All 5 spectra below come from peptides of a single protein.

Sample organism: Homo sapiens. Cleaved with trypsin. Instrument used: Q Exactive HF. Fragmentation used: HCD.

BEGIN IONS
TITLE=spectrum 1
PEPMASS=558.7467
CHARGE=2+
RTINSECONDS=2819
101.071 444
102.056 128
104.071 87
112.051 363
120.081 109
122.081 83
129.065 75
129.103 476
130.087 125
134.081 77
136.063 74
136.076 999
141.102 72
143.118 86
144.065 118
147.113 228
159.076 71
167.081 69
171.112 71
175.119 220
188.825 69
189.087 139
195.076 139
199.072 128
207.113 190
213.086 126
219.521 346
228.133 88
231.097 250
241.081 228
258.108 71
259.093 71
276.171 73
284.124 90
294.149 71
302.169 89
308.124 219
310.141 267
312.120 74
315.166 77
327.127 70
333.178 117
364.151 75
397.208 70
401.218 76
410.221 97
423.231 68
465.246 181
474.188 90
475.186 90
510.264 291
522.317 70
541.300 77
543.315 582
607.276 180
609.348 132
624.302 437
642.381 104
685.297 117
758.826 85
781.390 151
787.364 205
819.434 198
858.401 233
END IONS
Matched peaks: immonium Y 136.076 | y1-H2O 129.103 | y5 624.302 | y4 510.264 | y2 310.141 | a2 231.097 | y7 858.401 | b2-H2O 241.081 | y1 147.113 | y6 787.364 | y5-NH3 607.276 | a1 102.056 | y1-NH3 130.087 | b4-H2O 475.186 | internal NSL 315.166 | internal EAY 364.151 | b3-H2O 312.120 | b2 259.093 | y3 423.231
Sequence: EEAYNSLM(+31.99)K (high, 90%)

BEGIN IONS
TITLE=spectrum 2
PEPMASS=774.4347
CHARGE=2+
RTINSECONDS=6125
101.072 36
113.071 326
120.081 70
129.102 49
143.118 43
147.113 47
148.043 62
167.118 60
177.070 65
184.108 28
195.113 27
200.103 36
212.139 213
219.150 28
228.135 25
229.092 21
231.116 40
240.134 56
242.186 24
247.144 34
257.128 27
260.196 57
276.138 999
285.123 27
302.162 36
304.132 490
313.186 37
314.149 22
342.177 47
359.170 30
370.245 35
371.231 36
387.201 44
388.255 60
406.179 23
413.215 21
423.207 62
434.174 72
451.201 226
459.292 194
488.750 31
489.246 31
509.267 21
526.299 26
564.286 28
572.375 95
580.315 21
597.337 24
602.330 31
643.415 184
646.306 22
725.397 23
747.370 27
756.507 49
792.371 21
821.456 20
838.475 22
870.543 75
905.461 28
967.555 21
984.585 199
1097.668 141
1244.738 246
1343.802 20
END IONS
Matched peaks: a2 276.138 | b2 304.132 | y11 1244.738 | b3 451.201 | y9 984.585 | y4 459.292 | y6 643.415 | y10 1097.668 | y5 572.375 | y8 870.543 | immonium F 120.081 | a1 177.070 | a3 423.207 | y3 388.255 | y2 260.196 | b2-CH4SO 240.134 | y1-H2O 129.102 | internal INN 342.177 | y1 147.113 | b3-CH4SO 387.201 | internal LAQ 313.186 | internal AQ 200.103 | y3-NH3 371.231 | immonium Q 101.072 | y3-H2O 370.245 | internal VF 247.144 | internal FINN 489.246 | internal VF-CO 219.150 | b4 564.286 | b7 905.461 | internal IN 228.135 | y2-H2O 242.186 | y9-NH3 967.555 | internal NN 229.092 | internal NNIA 413.215 | b6 792.371 | y12 1343.802
Sequence: (+57.02)-M(+15.99)VFINNIALAQIK (high, 85%)

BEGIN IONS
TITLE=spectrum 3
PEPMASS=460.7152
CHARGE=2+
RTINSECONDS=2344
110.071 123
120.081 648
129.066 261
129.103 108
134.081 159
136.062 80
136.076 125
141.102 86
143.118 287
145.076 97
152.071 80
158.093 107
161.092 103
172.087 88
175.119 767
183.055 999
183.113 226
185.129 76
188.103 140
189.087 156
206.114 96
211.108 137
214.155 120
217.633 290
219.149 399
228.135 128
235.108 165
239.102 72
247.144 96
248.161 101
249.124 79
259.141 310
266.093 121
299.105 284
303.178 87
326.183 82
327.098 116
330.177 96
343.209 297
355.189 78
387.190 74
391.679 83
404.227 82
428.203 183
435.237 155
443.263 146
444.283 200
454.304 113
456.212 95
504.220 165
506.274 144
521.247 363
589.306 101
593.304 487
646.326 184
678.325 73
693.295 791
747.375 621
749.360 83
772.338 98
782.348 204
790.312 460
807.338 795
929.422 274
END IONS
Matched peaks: y6 807.338 | y5 693.295 | y1 175.119 | y6-NH3 790.312 | y3 521.247 | y3-NH3 504.220 | b2-NH3 211.108 | b2 228.135 | y1-NH3 158.093 | y2 303.178
Sequence: INGDW(+31.99)QR (high, 90%)

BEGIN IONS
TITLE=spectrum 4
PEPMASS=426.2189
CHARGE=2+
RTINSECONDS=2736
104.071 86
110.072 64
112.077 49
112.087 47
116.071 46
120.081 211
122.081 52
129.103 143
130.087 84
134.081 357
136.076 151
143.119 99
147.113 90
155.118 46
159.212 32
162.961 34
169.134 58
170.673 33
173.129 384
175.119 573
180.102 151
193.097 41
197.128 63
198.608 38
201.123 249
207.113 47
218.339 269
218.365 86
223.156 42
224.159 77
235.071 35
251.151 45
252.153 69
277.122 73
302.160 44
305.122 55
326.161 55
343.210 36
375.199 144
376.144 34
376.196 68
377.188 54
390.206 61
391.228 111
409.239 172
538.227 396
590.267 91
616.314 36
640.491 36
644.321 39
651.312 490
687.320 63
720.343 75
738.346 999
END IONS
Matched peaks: y6 738.346 | y1 175.119 | y5 651.312 | y4 538.227 | a2 173.129 | b2 201.123 | y3 375.199 | internal IM(+31.99) 277.122 | y5²⁺ 326.161 | immonium R-NH3 112.087
Sequence: ISIM(+31.99)AER (high, 90%)

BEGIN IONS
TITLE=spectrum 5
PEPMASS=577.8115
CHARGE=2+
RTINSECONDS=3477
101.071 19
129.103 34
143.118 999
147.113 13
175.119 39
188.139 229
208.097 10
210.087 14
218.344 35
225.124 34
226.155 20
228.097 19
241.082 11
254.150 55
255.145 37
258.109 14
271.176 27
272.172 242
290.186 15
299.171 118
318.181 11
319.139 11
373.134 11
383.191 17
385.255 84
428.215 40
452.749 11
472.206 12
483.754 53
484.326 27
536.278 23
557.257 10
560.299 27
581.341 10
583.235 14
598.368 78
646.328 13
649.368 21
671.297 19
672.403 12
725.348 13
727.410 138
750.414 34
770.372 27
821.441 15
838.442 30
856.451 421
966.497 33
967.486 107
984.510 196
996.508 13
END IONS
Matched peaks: a1 143.118 | y7 856.451 | y2 272.172 | y8 984.510 | y6 727.410 | b2 299.171 | y8-NH3 967.486 | y3 385.255 | y5 598.368 | y8-H2O²⁺ 483.754 | b3 428.215 | y1 175.119 | y2-NH3 255.145 | y8-H2O 966.497 | y7-H2O 838.442 | y4 484.326 | a2 271.176 | b6 770.372 | b5 671.297 | immonium Q 101.071 | internal QE 258.109 | internal EENV 472.206 | internal EEN 373.134 | y5-NH3 581.341 | b4 557.257
Sequence: (+57.02)-IQEENVIPR (high, 90%)

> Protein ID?
Leucine-rich PPR motif-containing protein, mitochondrial (LRPPRC, P42704).

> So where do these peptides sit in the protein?
INGDWQR (967-973), IQEENVIPR (981-989), MVFINNIALAQIK (1177-1189), ISIMAER (1237-1243), EEAYNSLMK (1318-1326).

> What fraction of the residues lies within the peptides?
They cover 3% of the protein, 45 of its 1394 residues.